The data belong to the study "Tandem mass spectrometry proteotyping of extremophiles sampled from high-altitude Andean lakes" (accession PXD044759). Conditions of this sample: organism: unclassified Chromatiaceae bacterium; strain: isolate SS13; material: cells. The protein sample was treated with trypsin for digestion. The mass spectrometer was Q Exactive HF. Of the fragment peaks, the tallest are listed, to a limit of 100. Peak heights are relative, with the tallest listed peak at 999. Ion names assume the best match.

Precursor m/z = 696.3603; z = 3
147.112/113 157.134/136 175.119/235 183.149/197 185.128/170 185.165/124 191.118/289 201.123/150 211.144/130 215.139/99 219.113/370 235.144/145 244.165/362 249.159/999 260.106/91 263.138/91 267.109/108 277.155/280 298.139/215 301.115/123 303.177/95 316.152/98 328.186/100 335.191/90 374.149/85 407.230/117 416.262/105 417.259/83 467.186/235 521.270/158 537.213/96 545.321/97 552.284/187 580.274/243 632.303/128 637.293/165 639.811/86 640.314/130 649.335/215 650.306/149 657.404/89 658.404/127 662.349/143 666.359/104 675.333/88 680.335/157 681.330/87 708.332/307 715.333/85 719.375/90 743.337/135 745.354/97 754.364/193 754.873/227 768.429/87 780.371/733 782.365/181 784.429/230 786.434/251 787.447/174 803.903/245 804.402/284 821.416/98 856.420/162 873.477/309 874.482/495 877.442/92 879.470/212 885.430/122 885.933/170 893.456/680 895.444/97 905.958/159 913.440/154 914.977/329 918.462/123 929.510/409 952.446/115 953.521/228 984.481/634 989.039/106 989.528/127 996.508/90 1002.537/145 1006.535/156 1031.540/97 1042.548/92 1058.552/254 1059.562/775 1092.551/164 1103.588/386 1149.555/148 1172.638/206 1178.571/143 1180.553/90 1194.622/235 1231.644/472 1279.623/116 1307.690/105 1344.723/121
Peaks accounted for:
- y1+ +K, 147.11
- y2+ +P, 244.17
- y3+ +Y, 407.23
- y4+ +N, 521.27
- y5+ +Q, 649.34
- y6+ +M, 780.37
- y7+ +I, 893.46
- y8+ +I, 1006.54
- y9+ +P, 1103.59
- y11+ +GA, 1231.64
- y12+ +I, 1344.72
- y16++, 905.96
- b2+ +YL, 277.16
- b6+, 743.34
- b7+ +I, 856.42
- b8+ +G, 913.44
- b9+ +A, 984.48
- b11+ +PI, 1194.62
- b12+ +I, 1307.69
- y5-NH3+, 632.30
- y8-NH3+, 989.53
- b8-H2O+, 895.44
- a2+, 249.16
- internal MQN, 374.15
- internal AEEH, 467.19
- internal MQNY, 537.21
Candidate peptides:
#1 YLAEEHIGAPIIMQNYPK, 99%
PTMs: none
Formula: C96H147N23O27S
Calculated mass: 2086.0557 Da
Mass error: +1.6 ppm
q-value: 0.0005
Measured neutral mass: 2086.059 Da